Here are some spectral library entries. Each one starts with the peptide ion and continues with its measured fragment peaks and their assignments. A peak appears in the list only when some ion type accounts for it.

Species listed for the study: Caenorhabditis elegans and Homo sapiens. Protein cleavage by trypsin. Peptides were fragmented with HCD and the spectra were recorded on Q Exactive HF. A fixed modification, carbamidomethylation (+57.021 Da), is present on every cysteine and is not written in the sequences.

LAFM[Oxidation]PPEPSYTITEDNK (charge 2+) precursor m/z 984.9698
136.076	26	imm Y
147.113	30	y1
185.129	38	b2
219.115	13	int(AF)
227.103	15	int(PE)
261.155	36	y2
324.155	19	int(PPE)
332.197	79	b3
479.235	26	b4
606.272	15	y5
745.856	91	y13++
1167.556	35	y10
1393.649	24	y12
1490.698	100	y13
Conf.: 99%